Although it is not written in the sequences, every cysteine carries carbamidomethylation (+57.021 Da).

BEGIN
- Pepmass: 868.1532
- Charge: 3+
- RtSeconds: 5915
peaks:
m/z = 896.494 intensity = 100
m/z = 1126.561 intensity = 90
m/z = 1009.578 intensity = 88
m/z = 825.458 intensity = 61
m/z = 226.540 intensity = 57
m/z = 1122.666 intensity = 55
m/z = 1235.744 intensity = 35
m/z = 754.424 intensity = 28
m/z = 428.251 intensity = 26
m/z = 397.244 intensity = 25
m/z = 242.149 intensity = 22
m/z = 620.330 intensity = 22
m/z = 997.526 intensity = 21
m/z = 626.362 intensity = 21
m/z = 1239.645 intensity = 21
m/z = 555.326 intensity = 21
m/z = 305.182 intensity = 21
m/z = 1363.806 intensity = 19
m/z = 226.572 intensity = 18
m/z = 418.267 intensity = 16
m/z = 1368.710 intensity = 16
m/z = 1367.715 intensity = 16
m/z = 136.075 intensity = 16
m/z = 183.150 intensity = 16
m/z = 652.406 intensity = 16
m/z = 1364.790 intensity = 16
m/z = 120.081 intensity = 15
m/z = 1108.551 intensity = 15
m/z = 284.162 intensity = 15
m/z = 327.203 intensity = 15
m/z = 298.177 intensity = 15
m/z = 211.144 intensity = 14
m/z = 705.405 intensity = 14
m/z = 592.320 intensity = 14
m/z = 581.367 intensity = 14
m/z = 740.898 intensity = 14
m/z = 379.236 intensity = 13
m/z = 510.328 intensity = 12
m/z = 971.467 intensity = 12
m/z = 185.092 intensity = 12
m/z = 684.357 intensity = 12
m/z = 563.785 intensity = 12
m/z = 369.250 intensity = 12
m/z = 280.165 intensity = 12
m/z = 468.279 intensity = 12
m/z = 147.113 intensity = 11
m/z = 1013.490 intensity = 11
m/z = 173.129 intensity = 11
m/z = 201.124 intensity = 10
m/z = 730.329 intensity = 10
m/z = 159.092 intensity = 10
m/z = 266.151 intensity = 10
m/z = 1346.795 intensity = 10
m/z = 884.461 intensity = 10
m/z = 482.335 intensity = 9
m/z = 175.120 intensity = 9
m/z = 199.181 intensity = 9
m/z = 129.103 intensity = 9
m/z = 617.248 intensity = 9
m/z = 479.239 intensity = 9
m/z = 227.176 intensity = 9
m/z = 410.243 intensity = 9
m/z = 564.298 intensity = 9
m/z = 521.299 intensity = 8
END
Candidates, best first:
  LPSVLAATDEEIQLLLAAQAHIGTK | fair
  PLSVLAATDEEIQLLLAAQAHIGTK | speculative
Fragment matches (top candidate): 129.103: y1-H2O, 147.113: y1, 183.150: a2, 185.092: int. PS, 199.181: int. LL-CO, 201.124: y4-NH3²⁺, 211.144: b2, 227.176: int. LL, 242.149: int. IQ, 266.151: int. PSV-H2O, 280.165: b3-H2O, 284.162: int. PSV, 298.177: b3, 305.182: y3, 369.250: a4, 379.236: b4-H2O, 397.244: b4, 418.267: y4, 468.279: int. PSVLA, 482.335: a5, 510.328: b5, 555.326: y5, 581.367: b6, 626.362: y6, 652.406: b7, 754.424: y7, 825.458: y8, 896.494: y9, 997.526: b10, 1009.578: y10, 1108.551: b11-H2O, 1122.666: y11, 1126.561: b11, 1235.744: y12, 1239.645: b12, 1363.806: y13, 1367.715: b13, 1368.710: b13 M+1

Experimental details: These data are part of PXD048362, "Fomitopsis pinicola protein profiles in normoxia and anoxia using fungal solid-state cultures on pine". In terms of species, the sample is from Fomitopsis pinicola. Digested with trypsin. The data come from Orbitrap Exploris 480.